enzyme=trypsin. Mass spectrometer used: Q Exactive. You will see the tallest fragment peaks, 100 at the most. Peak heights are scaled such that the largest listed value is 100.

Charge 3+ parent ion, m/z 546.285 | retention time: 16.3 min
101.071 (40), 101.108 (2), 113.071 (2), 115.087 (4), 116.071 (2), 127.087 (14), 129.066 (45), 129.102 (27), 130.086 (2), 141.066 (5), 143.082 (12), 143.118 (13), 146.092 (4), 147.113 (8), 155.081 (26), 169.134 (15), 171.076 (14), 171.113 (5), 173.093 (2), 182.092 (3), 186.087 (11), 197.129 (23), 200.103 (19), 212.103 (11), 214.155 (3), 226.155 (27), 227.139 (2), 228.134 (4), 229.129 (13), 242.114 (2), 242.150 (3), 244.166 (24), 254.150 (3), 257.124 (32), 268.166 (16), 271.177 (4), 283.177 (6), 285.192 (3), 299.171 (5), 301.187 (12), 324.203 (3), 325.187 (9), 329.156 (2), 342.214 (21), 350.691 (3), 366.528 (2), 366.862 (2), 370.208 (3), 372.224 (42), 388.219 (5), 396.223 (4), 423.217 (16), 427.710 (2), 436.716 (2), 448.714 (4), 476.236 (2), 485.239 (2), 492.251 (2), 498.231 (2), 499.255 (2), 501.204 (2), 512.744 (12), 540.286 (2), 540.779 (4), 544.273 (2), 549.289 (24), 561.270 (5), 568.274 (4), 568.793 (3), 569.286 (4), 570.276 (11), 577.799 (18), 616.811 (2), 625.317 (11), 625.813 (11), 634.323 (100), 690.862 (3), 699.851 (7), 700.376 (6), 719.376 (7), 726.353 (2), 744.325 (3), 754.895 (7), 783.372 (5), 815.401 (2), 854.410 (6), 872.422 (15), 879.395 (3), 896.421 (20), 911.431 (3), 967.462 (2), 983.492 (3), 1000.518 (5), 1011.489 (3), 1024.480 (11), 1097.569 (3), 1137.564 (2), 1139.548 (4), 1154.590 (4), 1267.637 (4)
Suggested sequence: GAAGIPGPKGDRGDSGPK
Assignment confidence: fairly confident
Calculated monoisotopic mass: 1635.8329 Da; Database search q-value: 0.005
Peak labels: 101.071: a2+; 101.108: imm. K; 129.066: b2+; 129.102: y1-H2O+; 130.086: y1-NH3+; 147.113: y1+; 182.092: b3-H2O+; 200.103: b3+; 226.155: y2-H2O+; 227.139: y2-NH3+; 229.129: a4+; 242.114: internal SGP; 242.150: internal AGI; 244.166: y2+; 257.124: b4+; 268.166: internal GIP; 283.177: y3-H2O+; 301.187: y3+; 325.187: internal GIPG; 329.156: internal GDR; 342.214: a5+; 370.208: b5+; 388.219: y4+; 485.239: y5-H2O+; 540.286: p-H2O+++; 616.811: b14-NH3++; 625.317: b14++; 625.813: y13-NH3++; 634.323: y13++; 690.862: y14++; 719.376: y15++; 754.895: y16++; 1267.637: y13+